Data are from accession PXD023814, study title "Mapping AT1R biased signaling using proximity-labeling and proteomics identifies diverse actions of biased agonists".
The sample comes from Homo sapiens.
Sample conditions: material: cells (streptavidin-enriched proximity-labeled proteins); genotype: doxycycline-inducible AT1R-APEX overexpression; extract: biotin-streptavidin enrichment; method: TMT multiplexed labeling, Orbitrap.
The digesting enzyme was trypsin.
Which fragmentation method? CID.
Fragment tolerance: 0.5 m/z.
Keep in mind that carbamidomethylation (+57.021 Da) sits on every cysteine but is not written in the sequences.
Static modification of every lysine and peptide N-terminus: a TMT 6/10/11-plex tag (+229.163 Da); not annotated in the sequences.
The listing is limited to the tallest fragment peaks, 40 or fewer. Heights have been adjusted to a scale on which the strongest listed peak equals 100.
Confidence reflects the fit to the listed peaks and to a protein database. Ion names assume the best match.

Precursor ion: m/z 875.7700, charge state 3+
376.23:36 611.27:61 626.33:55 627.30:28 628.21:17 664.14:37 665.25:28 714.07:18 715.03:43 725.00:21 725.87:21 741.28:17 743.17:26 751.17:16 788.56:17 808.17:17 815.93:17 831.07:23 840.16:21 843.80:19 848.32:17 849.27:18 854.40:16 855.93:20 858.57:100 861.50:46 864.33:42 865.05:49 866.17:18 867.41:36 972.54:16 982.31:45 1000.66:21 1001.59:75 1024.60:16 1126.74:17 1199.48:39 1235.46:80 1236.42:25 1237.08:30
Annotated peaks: 376.23 (y1+), 626.33 (y3+), 741.28 (y4+), 725.00 (y10++), 664.14 (b4+), 864.33 (b6+), 867.41 (b14++), 1000.66 (b16++), 815.93 (y12-H2O++), 972.54 (y15-H2O++), 858.57 (b14-H2O++), 627.30 (y3+ M+1)
Peptide: TAFDEAIAELDTLNEDSYK + a sodium ion in place of a proton (+21.982 Da) (site open)
Chance of being right: 40%
Measured neutral mass: 2624.288 Da